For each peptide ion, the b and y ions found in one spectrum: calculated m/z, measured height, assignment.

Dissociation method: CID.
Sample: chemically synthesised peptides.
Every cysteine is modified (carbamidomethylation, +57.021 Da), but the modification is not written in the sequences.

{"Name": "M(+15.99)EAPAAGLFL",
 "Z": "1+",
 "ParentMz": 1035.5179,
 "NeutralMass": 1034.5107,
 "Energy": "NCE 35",
 "peak_list": [[348.122, 36, "b3+"], [392.254, 7, "y3+"], [516.212, 63, "b5+"], [520.313, 42, "y5+"], [587.249, 152, "b6+"], [591.350, 8, "y6+"], [644.271, 81, "b7+"], [688.403, 917, "y7+"], [757.355, 781, "b8+"], [759.440, 224, "y8+"], [888.483, 13, "y9+"], [904.423, 999, "b9+"]]}

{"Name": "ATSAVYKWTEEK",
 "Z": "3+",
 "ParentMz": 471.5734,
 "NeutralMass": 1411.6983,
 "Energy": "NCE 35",
 "peak_list": [[147.113, 4, "y1+"], [173.092, 50, "b2+"], [203.103, 1, "y3++"], [253.626, 1, "y4++"], [260.124, 2, "b3+"], [276.155, 32, "y2+"], [331.161, 5, "b4+"], [346.666, 11, "y5++"], [361.198, 10, "b7++"], [405.198, 6, "y3+"], [410.714, 9, "y6++"], [430.230, 9, "b5+"], [454.237, 47, "b8++"], [492.245, 39, "y7++"], [504.761, 3, "b9++"], [506.246, 7, "y4+"], [541.779, 43, "y8++"], [569.282, 10, "b10++"], [577.298, 61, "y9++"], [593.293, 5, "b6+"], [620.814, 999, "y10++"], [633.804, 7, "b11++"], [671.338, 54, "y11++"], [692.325, 19, "y5+"], [721.388, 2, "b7+"], [820.420, 2, "y6+"], [907.467, 1, "b8+"], [983.483, 1, "y7+"]]}

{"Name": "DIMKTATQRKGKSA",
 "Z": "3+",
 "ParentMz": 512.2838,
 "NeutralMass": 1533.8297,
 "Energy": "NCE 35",
 "peak_list": [[153.095, 1, "y3++"], [177.087, 26, "y2+"], [229.118, 111, "b2+"], [295.154, 3, "b5++"], [305.182, 7, "y3+"], [323.703, 5, "y6++"], [330.673, 2, "b6++"], [360.159, 20, "b3+"], [362.203, 18, "y4+"], [381.197, 6, "b7++"], [387.733, 6, "y7++"], [438.257, 52, "y8++"], [445.226, 8, "b8++"], [473.775, 651, "y9++"], [523.277, 16, "b9++"], [524.299, 267, "y10++"], [587.324, 30, "b10++"], [588.346, 683, "y11++"], [615.835, 29, "b11++"], [646.399, 173, "y6+"], [653.867, 999, "y12++"], [660.339, 18, "b6+"], [679.882, 254, "b12++"], [710.409, 11, "y13++"], [761.386, 4, "b7+"], [774.458, 9, "y7+"], [875.506, 7, "y8+"], [889.445, 1, "b8+"], [946.543, 22, "y9+"], [1047.591, 14, "y10+"], [1173.641, 1, "b10+"], [1175.686, 1, "y11+"]]}

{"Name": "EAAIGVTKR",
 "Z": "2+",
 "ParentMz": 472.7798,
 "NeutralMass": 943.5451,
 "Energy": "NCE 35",
 "peak_list": [[175.119, 101, "y1+"], [201.087, 66, "b2+"], [252.169, 7, "y4++"], [272.124, 171, "b3+"], [280.679, 73, "y5++"], [303.214, 70, "y2+"], [337.221, 130, "y6++"], [372.740, 240, "y7++"], [385.208, 43, "b4+"], [404.262, 234, "y3+"], [408.259, 183, "y8++"], [442.230, 40, "b5+"], [503.330, 104, "y4+"], [541.298, 21, "b6+"], [560.352, 999, "y5+"], [642.346, 13, "b7+"], [673.436, 190, "y6+"], [744.473, 85, "y7+"], [770.441, 20, "b8+"], [815.510, 3, "y8+"]]}

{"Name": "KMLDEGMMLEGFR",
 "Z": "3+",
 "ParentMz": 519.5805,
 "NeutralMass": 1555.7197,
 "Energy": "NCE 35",
 "peak_list": [[175.119, 29, "y1+"], [190.108, 2, "y3++"], [254.629, 29, "y4++"], [260.143, 5, "b2+"], [309.152, 2, "b5++"], [311.171, 274, "y5++"], [322.187, 72, "y2+"], [337.663, 5, "b6++"], [373.227, 50, "b3+"], [376.692, 266, "y6++"], [379.209, 698, "y3+"], [403.183, 76, "b7++"], [442.212, 30, "y7++"], [468.703, 326, "b8++"], [470.723, 31, "y8++"], [488.254, 42, "b4+"], [508.251, 999, "y4+"], [525.245, 50, "b9++"], [535.244, 10, "y9++"], [589.766, 917, "b10++"], [592.757, 26, "y10++"], [617.296, 39, "b5+"], [618.277, 109, "b11++"], [621.336, 391, "y5+"], [649.299, 15, "y11++"], [674.318, 57, "b6+"], [691.811, 94, "b12++"], [752.376, 122, "y6+"], [805.358, 276, "b7+"], [883.416, 3, "y7+"], [936.399, 290, "b8+"], [940.438, 2, "y8+"], [1049.483, 55, "b9+"], [1235.547, 1, "b11+"]]}

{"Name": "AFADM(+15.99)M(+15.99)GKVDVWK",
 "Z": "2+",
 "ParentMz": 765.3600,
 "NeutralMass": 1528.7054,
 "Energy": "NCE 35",
 "peak_list": [[219.113, 12, "b2+"], [290.150, 32, "b3+"], [333.192, 236, "y2+"], [405.177, 53, "b4+"], [416.240, 15, "y7++"], [432.261, 303, "y3+"], [442.686, 9, "b8++"], [492.220, 30, "b9++"], [547.287, 302, "y4+"], [549.733, 82, "b10++"], [552.212, 63, "b5+"], [563.275, 381, "y9++"], [620.789, 119, "y10++"], [646.356, 134, "y5+"], [656.307, 305, "y11++"], [692.307, 147, "b12++"], [699.248, 97, "b6+"], [729.841, 268, "y12++"], [756.269, 999, "b7+"], [774.451, 36, "y6+"], [831.472, 103, "y7+"], [884.364, 46, "b8+"], [978.508, 77, "y8+"], [983.432, 101, "b9+"], [1098.459, 340, "b10+"], [1125.543, 84, "y9+"], [1197.528, 279, "b11+"], [1240.570, 53, "y10+"], [1311.607, 26, "y11+"], [1383.607, 120, "b12+"]]}